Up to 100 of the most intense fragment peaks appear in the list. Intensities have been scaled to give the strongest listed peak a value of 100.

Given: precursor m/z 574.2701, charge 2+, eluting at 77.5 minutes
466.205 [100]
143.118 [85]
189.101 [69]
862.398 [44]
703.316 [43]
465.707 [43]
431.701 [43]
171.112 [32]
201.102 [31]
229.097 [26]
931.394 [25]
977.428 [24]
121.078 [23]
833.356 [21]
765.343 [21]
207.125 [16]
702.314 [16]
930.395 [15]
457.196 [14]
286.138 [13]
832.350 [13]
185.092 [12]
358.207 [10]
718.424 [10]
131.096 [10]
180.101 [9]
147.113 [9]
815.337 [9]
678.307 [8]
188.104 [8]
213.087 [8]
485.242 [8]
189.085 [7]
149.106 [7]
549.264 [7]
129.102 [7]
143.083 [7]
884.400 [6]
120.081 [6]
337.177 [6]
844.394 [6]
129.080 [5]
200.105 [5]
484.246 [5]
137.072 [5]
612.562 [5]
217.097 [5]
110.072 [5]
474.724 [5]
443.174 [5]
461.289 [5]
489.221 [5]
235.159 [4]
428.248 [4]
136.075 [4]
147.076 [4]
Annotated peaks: 147.113 [y1 +K], 549.264 [y4 +EC(+57.02)L], 678.307 [y5 +E], 765.343 [y6 +S], 862.398 [y7 +P], 431.701 [y7 2+], 977.428 [y8 +D], 489.221 [y8 2+], 171.112 [b2 +GI], 286.138 [b3 +D], 129.102 [y1-H2O], 844.394 [y7-H2O], 143.118 [a2], 443.174 [int. PSEE]
Peptide call: GIDPSEEC(+57.02)LK (0.99)
PTMs: carbamidomethylation on C8 | Elemental formula: C47H78N12O19S | Calculated monoisotopic mass: 1146.5227 Da | Error: +2.6 ppm | Matched intensity: 32% | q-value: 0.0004 | Protein's organism: Physcomitrium patens | Measured neutral mass: 1146.526 Da

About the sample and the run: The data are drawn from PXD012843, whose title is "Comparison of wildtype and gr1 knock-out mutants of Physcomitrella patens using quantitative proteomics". Sample origin: Physcomitrium patens. Conditions of this sample: material: protonema; treatment: high light; time: 1 h; mixed genotypes: wild type background (plastid roGFP2 sensor line) and gr1 knockout. Digestion: trypsin. The spectra come from Q Exactive, and fragmentation was by HCD.